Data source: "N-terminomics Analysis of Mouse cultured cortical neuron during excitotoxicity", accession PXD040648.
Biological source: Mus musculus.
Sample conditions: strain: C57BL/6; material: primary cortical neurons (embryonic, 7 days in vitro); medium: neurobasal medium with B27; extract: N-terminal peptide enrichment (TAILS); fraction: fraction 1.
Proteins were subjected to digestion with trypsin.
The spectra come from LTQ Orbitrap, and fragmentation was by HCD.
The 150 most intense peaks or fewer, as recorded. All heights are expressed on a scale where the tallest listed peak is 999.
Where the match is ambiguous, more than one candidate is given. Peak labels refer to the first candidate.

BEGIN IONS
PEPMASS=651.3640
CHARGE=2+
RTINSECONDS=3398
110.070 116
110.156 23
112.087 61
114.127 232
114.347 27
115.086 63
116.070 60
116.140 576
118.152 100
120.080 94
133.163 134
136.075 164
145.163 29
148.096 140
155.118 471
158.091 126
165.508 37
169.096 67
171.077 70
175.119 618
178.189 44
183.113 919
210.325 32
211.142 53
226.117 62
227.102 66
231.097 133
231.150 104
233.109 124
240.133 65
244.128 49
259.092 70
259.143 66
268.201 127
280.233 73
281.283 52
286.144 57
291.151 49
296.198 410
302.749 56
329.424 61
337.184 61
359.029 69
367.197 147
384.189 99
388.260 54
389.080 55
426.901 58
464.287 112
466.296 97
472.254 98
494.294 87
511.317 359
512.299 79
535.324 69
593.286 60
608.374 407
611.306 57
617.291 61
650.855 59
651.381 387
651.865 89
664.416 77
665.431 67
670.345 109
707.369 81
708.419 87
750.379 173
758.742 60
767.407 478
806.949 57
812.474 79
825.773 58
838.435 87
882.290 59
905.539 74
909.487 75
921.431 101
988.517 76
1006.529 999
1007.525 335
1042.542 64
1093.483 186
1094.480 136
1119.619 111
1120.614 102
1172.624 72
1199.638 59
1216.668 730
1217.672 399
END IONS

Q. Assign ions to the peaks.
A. 175.119: y1 +R, 472.254: y4 +APE, 670.345: y6 +PT, 767.407: y7 +P, 838.435: y8 +A, 909.487: y9 +A, 1006.529: y10 +P, 1119.619: y11 +L, 1216.668: y12 +P, 183.113: b2 +(+28.03)-GP, 296.198: b3 +L, 464.287: b5 +PA, 535.324: b6 +A, 158.091: y1-NH3, 384.189: y3-NH3, 750.379: y7-NH3, 988.517: y10-H2O, 1199.638: y12-NH3, 812.474: b9-H2O, 155.118: a2, 268.201: a3, 169.096: PA internal, 227.102: PE internal, 240.133: PAA internal, 367.197: APPT internal, 112.087: imm R-NH3, 1007.525: y10 iso1, 1120.614: y11 iso1, 1217.672: y12 iso1

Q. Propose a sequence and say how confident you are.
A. (+28.03)-GPLPAAPPTAPER
Confidence: probable, 90%
Next best: nothing close

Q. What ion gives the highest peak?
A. That peak, m/z 1006.529, is y10: the last 10 residues (PAAPPTAPER), charge 1+.

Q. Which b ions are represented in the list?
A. b2, b3, b5 and b6.

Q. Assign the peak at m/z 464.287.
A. Peak at m/z 464.287, assigned b5: the first 5 residues (GPLPA), charge 1+.

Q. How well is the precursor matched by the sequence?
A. The m/z calculates to 651.3642, so the error is -0.4 ppm.